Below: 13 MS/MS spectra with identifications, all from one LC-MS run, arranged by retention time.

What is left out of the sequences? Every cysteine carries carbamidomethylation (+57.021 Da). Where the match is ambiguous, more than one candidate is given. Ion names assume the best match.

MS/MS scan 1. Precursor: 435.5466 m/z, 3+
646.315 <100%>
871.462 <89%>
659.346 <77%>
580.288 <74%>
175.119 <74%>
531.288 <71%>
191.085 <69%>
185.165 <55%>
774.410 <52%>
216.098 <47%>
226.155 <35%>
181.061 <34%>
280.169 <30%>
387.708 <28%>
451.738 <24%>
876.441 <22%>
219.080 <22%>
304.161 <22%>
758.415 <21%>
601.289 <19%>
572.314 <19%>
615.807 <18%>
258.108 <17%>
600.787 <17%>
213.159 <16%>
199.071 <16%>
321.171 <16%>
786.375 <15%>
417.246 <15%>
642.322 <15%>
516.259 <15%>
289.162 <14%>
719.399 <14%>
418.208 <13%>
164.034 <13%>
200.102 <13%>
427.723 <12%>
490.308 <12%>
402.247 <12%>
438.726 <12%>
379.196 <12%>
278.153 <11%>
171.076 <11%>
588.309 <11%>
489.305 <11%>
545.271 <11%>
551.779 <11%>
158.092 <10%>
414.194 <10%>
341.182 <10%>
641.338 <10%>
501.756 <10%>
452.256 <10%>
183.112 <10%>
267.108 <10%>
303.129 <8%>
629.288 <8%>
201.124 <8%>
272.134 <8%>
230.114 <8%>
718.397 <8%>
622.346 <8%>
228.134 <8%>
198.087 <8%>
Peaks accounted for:
y1: 175.119
y2: 304.161
y3: 417.246
y4: 531.288
y5: 646.315
y6: 774.410
y6^2+: 387.708
y7: 871.462
y8^2+: 501.756
y9^2+: 545.271
b2: 216.098
b3: 303.129
y1-NH3: 158.092
y5-NH3: 629.288
y6-NH3^2+: 379.196
y7-NH3^2+: 427.723
y10-NH3^2+: 600.787
b2-H2O: 198.087
b2-NH3: 199.071
internal SM-CO: 191.085
internal SM: 219.080
internal PK: 226.155
internal NI: 228.134
internal PKD: 341.182
y10-NH3^2+ 13C: 601.289
Ranked matches:
- SQSMPKDNIER, 99%
Modifications: none; Precursor error: -0.8 ppm; Bonds covered: 9 of 10

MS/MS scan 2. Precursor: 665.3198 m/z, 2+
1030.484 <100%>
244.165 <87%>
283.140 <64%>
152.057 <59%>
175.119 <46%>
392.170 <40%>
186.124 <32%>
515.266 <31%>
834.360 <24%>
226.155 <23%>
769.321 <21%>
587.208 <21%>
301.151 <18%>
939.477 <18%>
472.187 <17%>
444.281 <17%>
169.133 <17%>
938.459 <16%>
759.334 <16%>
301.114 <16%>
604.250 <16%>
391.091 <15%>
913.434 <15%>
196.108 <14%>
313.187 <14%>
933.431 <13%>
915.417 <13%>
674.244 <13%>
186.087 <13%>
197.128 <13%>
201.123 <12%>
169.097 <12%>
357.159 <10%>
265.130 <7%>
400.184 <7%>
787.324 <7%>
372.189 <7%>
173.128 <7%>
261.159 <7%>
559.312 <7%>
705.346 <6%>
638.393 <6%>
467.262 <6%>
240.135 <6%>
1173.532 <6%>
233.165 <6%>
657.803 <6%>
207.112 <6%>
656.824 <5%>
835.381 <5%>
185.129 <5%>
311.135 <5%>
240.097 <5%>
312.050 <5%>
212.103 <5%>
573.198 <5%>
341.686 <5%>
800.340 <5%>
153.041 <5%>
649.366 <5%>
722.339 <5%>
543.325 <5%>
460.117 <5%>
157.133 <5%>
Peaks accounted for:
y1: 175.119
y3: 392.170
y5: 604.250
y9^2+: 515.266
b3: 186.087
b4: 301.114
b5: 400.184
b10: 938.459
y7-NH3: 800.340
y8-NH3: 913.434
a5: 372.189
Ranked matches:
- GGADVLGRPDCGR, 99%
Modifications: only the fixed ones; Precursor error: -0.4 ppm; Bonds covered: 6 of 12

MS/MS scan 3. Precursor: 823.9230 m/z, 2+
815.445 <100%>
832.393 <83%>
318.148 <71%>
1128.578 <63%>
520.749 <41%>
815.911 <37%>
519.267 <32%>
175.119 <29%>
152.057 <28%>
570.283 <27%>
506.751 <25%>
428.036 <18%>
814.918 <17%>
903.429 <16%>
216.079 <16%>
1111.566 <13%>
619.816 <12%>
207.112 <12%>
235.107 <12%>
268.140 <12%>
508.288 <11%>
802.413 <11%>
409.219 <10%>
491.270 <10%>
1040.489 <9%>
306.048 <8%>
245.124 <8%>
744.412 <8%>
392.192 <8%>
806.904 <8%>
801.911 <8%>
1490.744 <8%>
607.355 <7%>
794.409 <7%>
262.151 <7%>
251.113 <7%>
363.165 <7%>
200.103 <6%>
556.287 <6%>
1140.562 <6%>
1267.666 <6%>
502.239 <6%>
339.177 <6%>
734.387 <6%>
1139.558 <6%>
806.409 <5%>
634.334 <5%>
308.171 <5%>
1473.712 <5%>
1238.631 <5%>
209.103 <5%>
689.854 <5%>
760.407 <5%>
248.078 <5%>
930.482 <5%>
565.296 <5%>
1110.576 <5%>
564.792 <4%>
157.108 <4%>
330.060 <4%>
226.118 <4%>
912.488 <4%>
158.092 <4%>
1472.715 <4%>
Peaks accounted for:
y1: 175.119
y2: 262.151
y3: 409.219
y4: 508.288
y5: 607.355
y6: 744.412
y7: 815.445
y8: 930.482
y10: 1128.578
y10^2+: 564.792
b2: 235.107
b3: 363.165
b4: 519.267
b7: 832.393
b8: 903.429
b9: 1040.489
b9^2+: 520.749
b10: 1139.558
b10^2+: 570.283
b11: 1238.631
b11^2+: 619.816
b13: 1472.715
y1-H2O: 157.108
y1-NH3: 158.092
y2-NH3: 245.124
y3-NH3: 392.192
y10-H2O: 1110.576
y11-NH3^2+: 634.334
b4-NH3: 502.239
a2: 207.112
a4: 491.270
a10: 1111.566
prec-H2O^2+: 814.918
internal AQ: 200.103
internal AH: 209.103
internal AHV: 308.171
y10^2+ 13C: 565.296
b10 13C: 1140.562
b13 13C: 1473.712
Ranked matches:
- YAQRPTDAHVVFSR, 99%
Modifications: none; Precursor error: -0.6 ppm; Bonds covered: 11 of 13

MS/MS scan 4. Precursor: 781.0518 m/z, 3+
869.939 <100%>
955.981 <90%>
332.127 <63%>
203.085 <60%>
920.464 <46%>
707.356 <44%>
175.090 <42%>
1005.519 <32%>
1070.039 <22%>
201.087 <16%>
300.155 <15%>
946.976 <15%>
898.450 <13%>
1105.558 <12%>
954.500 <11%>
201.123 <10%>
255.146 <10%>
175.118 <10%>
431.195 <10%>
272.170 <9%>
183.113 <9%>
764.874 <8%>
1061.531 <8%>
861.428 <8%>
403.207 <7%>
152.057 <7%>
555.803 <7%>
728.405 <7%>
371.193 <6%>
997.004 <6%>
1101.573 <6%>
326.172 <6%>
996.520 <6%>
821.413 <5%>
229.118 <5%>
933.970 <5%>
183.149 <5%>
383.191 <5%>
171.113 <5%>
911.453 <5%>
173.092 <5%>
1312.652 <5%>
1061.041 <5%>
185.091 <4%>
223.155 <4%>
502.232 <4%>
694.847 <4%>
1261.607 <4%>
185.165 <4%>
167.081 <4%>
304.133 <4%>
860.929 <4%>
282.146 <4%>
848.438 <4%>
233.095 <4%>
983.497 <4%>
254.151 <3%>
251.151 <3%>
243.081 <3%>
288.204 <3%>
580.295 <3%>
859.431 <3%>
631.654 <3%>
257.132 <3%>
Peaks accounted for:
y1: 175.118
y2: 272.170
y6: 728.405
y8: 954.500
y9^2+: 555.803
y12^2+: 707.356
y13^2+: 764.874
y14^2+: 821.413
y15^2+: 869.939
y16^2+: 920.464
y17^2+: 955.981
y18^2+: 1005.519
y19^2+: 1070.039
y20^2+: 1105.558
b2: 203.085
b3: 332.127
b4: 431.195
b5: 502.232
y2-NH3: 255.146
y15-H2O^2+: 860.929
y15-NH3^2+: 861.428
y16-H2O^2+: 911.453
y17-H2O^2+: 946.976
y18-NH3^2+: 997.004
y19-H2O^2+: 1061.041
y19-NH3^2+: 1061.531
a2: 175.090
a3: 304.133
internal VA: 171.113
internal AT: 173.092
internal AE: 201.087
internal EV-CO: 201.123
internal EV: 229.118
internal AEV-H2O: 282.146
internal AEV: 300.155
internal PLD: 326.172
internal AEVA: 371.193
Ranked matches:
- MAEVATPLDSSERPEQNLTPR, 99%
Modifications: none; Precursor error: -1.9 ppm; Bonds covered: 14 of 20

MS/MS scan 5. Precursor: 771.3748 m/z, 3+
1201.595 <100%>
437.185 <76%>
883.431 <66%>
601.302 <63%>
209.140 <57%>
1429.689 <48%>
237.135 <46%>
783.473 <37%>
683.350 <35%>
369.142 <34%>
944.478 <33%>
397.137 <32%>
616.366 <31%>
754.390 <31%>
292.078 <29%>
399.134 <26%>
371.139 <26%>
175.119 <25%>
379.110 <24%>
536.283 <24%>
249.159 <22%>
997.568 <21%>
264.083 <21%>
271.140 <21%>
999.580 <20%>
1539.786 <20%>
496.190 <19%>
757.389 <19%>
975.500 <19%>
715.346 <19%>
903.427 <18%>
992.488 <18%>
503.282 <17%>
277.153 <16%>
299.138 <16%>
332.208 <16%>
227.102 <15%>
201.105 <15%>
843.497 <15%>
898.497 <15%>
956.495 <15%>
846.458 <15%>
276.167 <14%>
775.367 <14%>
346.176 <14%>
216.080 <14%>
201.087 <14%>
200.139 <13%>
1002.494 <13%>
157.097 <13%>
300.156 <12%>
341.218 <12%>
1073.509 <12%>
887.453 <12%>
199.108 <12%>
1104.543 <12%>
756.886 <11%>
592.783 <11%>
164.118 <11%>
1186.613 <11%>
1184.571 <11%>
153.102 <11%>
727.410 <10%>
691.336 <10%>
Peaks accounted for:
y7: 846.458
y8: 975.500
y9: 1104.543
y10: 1201.595
y10^2+: 601.302
y12: 1429.689
y12^2+: 715.346
b2: 237.135
b5: 536.283
b6: 683.350
b7: 754.390
b8: 883.431
y2-NH3: 277.153
y10-NH3: 1184.571
y10-NH3^2+: 592.783
b3-H2O: 332.208
a2: 209.140
internal IDA: 300.156
Ranked matches:
- HVIDAFAEPMPEENGQRPFK, 90%
Modifications: none; Precursor error: -1.3 ppm; Bonds covered: 9 of 19

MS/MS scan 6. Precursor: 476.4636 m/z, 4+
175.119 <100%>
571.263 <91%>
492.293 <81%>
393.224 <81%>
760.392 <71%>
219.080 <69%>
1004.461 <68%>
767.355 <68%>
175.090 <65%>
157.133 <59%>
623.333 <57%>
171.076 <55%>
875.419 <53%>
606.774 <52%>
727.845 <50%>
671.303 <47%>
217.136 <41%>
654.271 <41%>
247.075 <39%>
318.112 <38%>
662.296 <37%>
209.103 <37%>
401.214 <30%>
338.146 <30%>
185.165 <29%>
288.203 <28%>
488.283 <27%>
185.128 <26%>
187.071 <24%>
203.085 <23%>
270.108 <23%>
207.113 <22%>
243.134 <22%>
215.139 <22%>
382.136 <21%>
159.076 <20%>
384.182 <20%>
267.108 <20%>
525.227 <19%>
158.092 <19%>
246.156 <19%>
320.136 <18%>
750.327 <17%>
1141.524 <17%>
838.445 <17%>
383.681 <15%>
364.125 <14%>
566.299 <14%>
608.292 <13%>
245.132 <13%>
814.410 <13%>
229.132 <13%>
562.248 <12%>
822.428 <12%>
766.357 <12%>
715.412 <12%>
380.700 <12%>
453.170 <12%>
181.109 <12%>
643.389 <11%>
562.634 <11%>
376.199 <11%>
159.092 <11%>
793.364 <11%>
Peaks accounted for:
y1: 175.119
y2: 246.156
y3: 393.224
y4: 492.293
y5: 623.333
y6: 760.392
y6^2+: 380.700
y7: 875.419
y8: 1004.461
y9: 1141.524
y9^2+: 571.263
y11^2+: 671.303
y12^2+: 727.845
y13^2+: 793.364
b2: 203.085
b3: 318.112
y1-NH3: 158.092
y2-NH3: 229.132
y3-NH3: 376.199
y11-H2O^2+: 662.296
a2: 175.090
internal AD-CO: 159.076
internal AH-CO: 181.109
internal AD: 187.071
internal AH: 209.103
internal LE-CO: 215.139
internal ML-CO: 217.136
internal DM-CO: 219.080
internal LE: 243.134
internal ML: 245.132
internal DM: 247.075
internal HE: 267.108
internal EAH-H2O: 320.136
internal EAH: 338.146
internal HED-H2O: 364.125
internal HED: 382.136
internal AHED: 453.170
Ranked matches:
- MADMLEAHEDHMVFAR, 99%
Modifications: none; Precursor error: +1.6 ppm; Bonds covered: 13 of 15

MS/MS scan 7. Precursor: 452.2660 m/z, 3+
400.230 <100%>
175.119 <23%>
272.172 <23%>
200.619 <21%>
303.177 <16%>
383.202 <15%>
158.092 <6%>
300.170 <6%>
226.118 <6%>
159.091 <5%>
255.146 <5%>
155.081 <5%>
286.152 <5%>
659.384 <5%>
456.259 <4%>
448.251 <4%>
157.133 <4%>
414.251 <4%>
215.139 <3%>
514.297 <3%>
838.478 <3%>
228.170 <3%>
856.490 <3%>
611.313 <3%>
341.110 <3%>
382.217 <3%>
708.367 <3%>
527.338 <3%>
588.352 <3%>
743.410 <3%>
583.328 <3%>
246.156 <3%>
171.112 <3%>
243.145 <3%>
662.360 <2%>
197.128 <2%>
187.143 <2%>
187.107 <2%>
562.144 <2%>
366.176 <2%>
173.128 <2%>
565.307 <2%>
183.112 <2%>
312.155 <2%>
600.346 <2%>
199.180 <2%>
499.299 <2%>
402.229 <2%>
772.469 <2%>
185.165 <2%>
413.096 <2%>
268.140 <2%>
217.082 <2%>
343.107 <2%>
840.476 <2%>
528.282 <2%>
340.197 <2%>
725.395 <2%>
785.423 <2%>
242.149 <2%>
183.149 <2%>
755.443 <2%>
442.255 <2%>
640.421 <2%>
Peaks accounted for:
y1: 175.119
y2: 246.156
y3: 303.177
y4: 400.230
y4^2+: 200.619
y5: 499.299
y6: 600.346
b2: 228.170
b3: 414.251
b4: 527.338
b5: 640.421
b6: 755.443
b7: 856.490
y1-NH3: 158.092
y3-NH3: 286.152
y4-H2O: 382.217
y4-NH3: 383.202
b7-H2O: 838.478
internal PG: 155.081
internal VP: 197.128
internal DT: 217.082
internal PGA: 226.118
internal WI: 300.170
internal WILD: 528.282
immonium W: 159.091
Ranked matches:
- VKWILDTVPGAR, 99%
Modifications: none; Precursor error: -0.5 ppm; Bonds covered: 10 of 11

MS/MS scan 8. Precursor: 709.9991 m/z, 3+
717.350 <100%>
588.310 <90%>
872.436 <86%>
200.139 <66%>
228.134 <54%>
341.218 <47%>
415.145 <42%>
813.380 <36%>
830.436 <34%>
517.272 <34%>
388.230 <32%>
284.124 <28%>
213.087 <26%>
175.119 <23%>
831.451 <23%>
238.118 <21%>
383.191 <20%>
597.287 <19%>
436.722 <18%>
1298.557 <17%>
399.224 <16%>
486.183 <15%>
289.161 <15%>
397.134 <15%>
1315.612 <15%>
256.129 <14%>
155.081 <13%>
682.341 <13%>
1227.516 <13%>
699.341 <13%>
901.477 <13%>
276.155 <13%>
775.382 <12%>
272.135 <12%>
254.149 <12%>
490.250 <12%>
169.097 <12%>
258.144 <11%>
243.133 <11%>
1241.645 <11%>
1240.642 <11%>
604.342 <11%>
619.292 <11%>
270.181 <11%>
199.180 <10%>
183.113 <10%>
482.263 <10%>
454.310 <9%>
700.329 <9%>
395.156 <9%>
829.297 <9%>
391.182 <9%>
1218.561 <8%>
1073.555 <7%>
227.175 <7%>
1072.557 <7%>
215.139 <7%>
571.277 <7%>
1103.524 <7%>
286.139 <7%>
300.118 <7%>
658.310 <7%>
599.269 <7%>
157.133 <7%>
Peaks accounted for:
y1: 175.119
y2: 289.161
y3: 388.230
y4: 517.272
y5: 588.310
y6: 717.350
y7: 830.436
y8: 901.477
y10: 1103.524
y11: 1218.561
y12: 1315.612
y12^2+: 658.310
b3: 270.181
b4: 399.224
b7: 682.341
b8: 813.380
b12: 1227.516
b13: 1298.557
y2-NH3: 272.135
y6-H2O: 699.341
y6-NH3: 700.329
internal PD: 213.087
internal LE-CO: 215.139
internal LE: 243.133
internal PDA: 284.124
internal GVE: 286.139
internal PDS: 300.118
internal GVEP: 383.191
internal PDSD: 415.145
internal PDSDA: 486.183
internal PDSDAL: 599.269
Ranked matches:
- LGVEPDAMPDSDALEAEVNR, 99%
Modifications: none; Precursor error: -1.7 ppm; Bonds covered: 14 of 19
Apparently also in the isolation window: NIIIASGSEPASLPGVEVDEK/3 at m/z 709.04, with b2 228.134, y2 276.155, b3 341.218, y3 391.182, y4 490.250, y5 619.292, y7 775.382, y8 872.436, y10 1072.557, y12 1240.642

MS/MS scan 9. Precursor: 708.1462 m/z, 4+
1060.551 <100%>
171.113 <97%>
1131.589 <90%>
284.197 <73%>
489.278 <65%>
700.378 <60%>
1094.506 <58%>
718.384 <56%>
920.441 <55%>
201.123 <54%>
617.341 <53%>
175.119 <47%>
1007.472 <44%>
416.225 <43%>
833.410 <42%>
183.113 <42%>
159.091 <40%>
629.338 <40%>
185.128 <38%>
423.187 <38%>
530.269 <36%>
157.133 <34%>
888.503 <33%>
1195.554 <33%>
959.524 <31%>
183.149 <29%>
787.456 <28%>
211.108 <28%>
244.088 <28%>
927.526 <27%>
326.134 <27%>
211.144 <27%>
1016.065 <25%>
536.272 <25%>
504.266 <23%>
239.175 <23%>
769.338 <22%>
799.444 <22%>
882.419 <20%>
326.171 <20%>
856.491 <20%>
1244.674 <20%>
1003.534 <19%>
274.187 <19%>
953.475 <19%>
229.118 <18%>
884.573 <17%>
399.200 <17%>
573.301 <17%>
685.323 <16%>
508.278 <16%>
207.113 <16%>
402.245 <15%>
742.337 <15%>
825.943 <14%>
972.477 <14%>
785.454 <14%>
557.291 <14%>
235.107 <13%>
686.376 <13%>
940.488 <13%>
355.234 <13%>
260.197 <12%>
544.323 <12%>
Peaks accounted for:
y1: 175.119
y4: 416.225
y5: 530.269
y6: 629.338
y7: 700.378
y8: 799.444
y18^2+: 940.488
b16^2+: 825.943
b19^2+: 959.524
b20^2+: 1016.065
y4-NH3: 399.200
Ranked matches:
- KIAPGTVAVLEDDNRAPLGLVAVNPGSR, 90%
Modifications: none; Precursor error: +1.7 ppm; Bonds covered: 9 of 27
Apparently also in the isolation window: EVDPLMGWTSSSDTQSQVR/3 at m/z 708.33, with b2 229.118, y2 274.187, y3 402.245, y4 489.278, y5 617.341, b6 685.323, y6 718.384, y7 833.410, y8 920.441, y9 1007.472, y10 1094.506, y11 1195.554

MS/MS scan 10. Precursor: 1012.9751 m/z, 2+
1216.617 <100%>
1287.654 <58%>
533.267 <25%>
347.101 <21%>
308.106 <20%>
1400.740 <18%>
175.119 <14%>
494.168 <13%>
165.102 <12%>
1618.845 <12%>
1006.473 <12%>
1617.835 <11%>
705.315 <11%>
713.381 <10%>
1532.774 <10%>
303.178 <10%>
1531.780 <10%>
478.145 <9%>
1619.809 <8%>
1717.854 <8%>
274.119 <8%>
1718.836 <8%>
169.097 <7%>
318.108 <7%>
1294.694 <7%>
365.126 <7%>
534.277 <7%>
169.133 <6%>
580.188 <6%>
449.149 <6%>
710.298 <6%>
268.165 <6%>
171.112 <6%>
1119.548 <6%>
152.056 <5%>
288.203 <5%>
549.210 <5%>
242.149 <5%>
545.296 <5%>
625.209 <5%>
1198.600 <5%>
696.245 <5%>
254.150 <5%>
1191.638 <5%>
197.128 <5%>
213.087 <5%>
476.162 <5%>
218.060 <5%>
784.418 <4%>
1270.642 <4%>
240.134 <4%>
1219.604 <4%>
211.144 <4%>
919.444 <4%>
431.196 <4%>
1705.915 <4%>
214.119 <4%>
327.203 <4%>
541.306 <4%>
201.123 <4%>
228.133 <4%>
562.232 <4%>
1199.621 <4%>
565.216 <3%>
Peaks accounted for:
y1: 175.119
y3: 303.178
y5: 533.267
y7: 705.315
y9: 919.444
y10: 1006.473
y11: 1119.548
y12: 1216.617
y13: 1287.654
y14: 1400.740
y15: 1531.780
y17: 1717.854
b2: 308.106
b3: 365.126
b4: 494.168
b5: 625.209
y12-H2O: 1198.600
y13-NH3: 1270.642
b4-H2O: 476.162
internal AP: 169.097
internal IG: 171.112
internal LS: 201.123
internal PL: 211.144
internal CG: 218.060
internal CGE: 347.101
internal GEMI: 431.196
internal CGEM: 478.145
y15 13C: 1532.774
Ranked matches:
- FCGEMIAPLSTIGDTEGAR, 99%
Modifications: only the fixed ones; Precursor error: +0.7 ppm; Bonds covered: 13 of 18

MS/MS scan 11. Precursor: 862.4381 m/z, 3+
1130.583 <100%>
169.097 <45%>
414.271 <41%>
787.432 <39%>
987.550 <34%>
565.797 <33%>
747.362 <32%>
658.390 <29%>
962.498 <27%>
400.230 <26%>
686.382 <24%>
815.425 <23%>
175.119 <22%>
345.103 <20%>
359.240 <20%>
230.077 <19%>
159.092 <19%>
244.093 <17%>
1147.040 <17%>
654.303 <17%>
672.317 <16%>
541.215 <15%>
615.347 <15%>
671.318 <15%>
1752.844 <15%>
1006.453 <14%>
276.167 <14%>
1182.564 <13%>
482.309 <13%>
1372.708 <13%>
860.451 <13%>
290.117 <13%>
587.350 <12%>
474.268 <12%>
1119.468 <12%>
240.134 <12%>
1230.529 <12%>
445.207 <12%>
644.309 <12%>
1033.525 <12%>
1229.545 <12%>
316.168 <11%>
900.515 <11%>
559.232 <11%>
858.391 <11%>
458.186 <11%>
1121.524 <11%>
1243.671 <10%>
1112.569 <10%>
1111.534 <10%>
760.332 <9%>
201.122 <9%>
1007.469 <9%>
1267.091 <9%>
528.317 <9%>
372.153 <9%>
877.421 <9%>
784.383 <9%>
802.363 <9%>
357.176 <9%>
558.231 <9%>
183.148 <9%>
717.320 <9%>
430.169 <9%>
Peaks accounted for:
y4: 414.271
y5: 528.317
y6: 615.347
y7: 686.382
y8: 815.425
y9: 962.498
y10: 1033.525
y11: 1130.583
y11^2+: 565.797
y12: 1243.671
b2: 230.077
b3: 345.103
b4: 458.186
b5: 559.232
b6: 672.317
b7: 858.391
b10: 1229.545
y11-H2O: 1112.569
b6-H2O: 654.303
b15-H2O: 1752.844
internal PA: 169.097
internal QD: 244.093
internal PAF: 316.168
internal DQI: 357.176
internal QDQ: 372.153
internal WQD: 430.169
internal PAFE: 445.207
internal WQDQ: 558.231
immonium W: 159.092
Ranked matches:
- NDDLTLWQDQIIPAFEASNPGIK, 99%
Modifications: none; Precursor error: +4.5 ppm; Bonds covered: 16 of 22
Apparently also in the isolation window: TGMLDADGNVRDLSAHVPDLSGAAVSIEALDALR/4 at m/z 863.19, with y1 175.119, b3 290.117, y3 359.240, y4 474.268, y5 587.350, y6 658.390, y7 787.432, y8 900.515, y9 987.550

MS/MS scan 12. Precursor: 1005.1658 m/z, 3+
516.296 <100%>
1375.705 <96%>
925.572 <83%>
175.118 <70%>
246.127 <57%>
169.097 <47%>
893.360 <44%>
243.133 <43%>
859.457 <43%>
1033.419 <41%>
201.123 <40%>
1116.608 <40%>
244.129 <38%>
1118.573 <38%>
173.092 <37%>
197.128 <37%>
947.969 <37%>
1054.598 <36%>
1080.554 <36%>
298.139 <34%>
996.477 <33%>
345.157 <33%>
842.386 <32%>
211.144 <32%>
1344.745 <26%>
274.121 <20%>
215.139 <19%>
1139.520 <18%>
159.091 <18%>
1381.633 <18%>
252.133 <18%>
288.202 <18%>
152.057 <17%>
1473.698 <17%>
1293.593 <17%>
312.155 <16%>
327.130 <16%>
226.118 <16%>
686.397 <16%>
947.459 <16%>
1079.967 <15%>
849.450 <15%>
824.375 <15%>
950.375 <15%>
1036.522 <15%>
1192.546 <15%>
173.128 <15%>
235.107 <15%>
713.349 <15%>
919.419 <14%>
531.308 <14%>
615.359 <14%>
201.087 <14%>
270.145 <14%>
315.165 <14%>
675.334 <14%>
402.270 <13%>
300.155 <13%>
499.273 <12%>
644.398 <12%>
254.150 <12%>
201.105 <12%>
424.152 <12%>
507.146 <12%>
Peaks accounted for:
y4: 402.270
y5: 531.308
y6: 644.398
y9: 925.572
y10: 1054.598
b2: 243.133
b8: 842.386
b8-H2O: 824.375
a2: 215.139
Ranked matches:
- LEDQGIEGLGNVYYNFM(ox)EPALIEAALK, 90%
Modifications: oxidation on M17; Precursor error: -1.2 ppm; Bonds covered: 7 of 26

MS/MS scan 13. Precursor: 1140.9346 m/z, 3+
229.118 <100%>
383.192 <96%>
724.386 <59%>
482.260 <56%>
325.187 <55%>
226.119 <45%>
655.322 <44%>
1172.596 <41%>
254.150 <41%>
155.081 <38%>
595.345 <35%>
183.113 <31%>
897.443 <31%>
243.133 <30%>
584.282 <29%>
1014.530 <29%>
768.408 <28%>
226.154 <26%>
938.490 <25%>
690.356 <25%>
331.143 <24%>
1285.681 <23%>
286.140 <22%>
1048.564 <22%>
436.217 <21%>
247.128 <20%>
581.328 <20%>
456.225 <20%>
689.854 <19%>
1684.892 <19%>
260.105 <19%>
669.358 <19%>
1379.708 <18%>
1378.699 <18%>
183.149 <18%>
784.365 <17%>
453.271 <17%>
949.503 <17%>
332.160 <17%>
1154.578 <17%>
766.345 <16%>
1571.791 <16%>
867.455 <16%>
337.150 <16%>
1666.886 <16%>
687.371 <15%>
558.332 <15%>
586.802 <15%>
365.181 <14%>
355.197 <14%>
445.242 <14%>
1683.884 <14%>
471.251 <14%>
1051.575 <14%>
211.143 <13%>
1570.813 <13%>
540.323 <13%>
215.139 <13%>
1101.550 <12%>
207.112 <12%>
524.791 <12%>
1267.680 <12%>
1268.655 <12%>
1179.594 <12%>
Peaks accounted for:
y2: 247.128
y6: 690.356
y9: 1014.530
b3: 332.160
b4: 445.242
b5: 558.332
b6: 687.371
b10: 1101.550
b11: 1172.596
b12: 1285.681
b15: 1570.813
b16: 1683.884
y2-H2O: 229.118
b5-H2O: 540.323
b6-H2O: 669.358
b11-H2O: 1154.578
b12-H2O: 1267.680
b12-NH3: 1268.655
b16-NH3: 1666.886
a2: 207.112
internal PGV: 254.150
internal IDG: 286.140
internal PQV: 325.187
internal MQA: 331.143
internal DGLP: 383.192
internal PILE: 453.271
internal PQVM: 456.225
internal PGVEV: 482.260
internal PILEQ: 581.328
internal PQVMQ: 584.282
internal PGVEVI: 595.345
internal PQVMQA: 655.322
b16 13C: 1684.892
Ranked matches:
- SFPILEQSAQALIDGLPGVEVIEPQVMQAIEV, 90%
Modifications: none; Precursor error: -2.3 ppm; Bonds covered: 12 of 31

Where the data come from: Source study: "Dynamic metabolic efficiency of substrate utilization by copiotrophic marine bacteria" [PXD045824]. Organisms in this study: Alteromonas macleodii and Ruegeria pomeroyi DSS-3. Sample conditions: strain: DSS-3; material: cells; medium: glucose + acetate. The proteins were cleaved with trypsin. Run on Orbitrap Fusion.